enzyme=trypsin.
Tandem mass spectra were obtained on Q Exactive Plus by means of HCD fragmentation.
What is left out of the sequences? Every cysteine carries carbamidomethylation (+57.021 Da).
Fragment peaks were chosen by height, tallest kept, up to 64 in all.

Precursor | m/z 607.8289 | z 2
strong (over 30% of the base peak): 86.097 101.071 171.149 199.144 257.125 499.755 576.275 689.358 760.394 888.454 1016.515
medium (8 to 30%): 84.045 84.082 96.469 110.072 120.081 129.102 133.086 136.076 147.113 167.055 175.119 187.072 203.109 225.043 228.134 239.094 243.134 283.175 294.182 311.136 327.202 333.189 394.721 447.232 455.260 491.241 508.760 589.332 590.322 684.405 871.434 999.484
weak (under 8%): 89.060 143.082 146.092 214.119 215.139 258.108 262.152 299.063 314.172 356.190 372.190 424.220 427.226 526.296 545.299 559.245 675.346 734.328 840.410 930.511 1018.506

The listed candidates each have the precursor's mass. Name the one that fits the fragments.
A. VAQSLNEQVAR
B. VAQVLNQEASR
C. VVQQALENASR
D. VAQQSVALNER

Answer: C (VVQQALENASR).

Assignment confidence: high
Peaks accounted for: 175.12 = y1; 262.15 = y2; 333.19 = y3; 447.23 = y4; 576.28 = y5; 689.36 = y6; 760.39 = y7; 888.45 = y8; 1016.52 = y9; 508.76 = y9++; 199.14 = b2; 327.20 = b3; 455.26 = b4; 526.30 = b5; 559.25 = y5-NH3; 372.19 = y7-NH3++; 871.43 = y8-NH3; 999.48 = y9-NH3; 499.76 = y9-H2O++; 171.15 = a2; 215.14 = int LE-CO; 228.13 = int VQ; 243.13 = int LE; 257.13 = int QQ; 314.17 = int ALE; 84.05 = immonium E-H2O; 86.10 = immonium L/I; 101.07 = immonium Q